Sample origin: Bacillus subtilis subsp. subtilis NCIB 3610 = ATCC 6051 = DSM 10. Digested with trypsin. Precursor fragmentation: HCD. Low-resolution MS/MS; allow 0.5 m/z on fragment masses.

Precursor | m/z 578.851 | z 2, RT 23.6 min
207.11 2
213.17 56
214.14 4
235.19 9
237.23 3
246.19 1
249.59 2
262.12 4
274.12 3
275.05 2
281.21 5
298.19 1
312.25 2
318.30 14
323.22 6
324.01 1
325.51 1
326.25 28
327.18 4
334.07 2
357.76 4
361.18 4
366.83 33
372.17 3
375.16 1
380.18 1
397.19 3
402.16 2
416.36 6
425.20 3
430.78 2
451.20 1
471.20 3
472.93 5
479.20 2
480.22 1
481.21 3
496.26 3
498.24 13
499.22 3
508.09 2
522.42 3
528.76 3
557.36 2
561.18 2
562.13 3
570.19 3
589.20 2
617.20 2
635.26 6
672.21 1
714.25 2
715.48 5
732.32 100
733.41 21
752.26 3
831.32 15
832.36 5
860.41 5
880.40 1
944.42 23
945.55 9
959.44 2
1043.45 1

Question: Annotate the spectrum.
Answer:
y2 +SR	262.12
y3 +V	361.18
y4 +H	498.24
y5 +H	635.26
y5^2	318.30
y6 +P	732.32
y6^2	366.83
y7 +V	831.32
y7^2	416.36
y8 +I	944.42
y8^2	472.93
b2 +LV	213.17
b3 +I	326.25
b4 +V	425.20
y4-NH3	481.21
y5-H2O	617.20
a4	397.19
y4 isotope	499.22
y6 isotope	733.41
y7 isotope	832.36
y8 isotope	945.55

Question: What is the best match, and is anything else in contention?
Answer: LVIVPHHVSR (confidence 0.99)

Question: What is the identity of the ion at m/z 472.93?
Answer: m/z: 472.93 | Ion: y8^2 | Description: the last 8 residues (IVPHHVSR), charge 2+

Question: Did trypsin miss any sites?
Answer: Count: 0.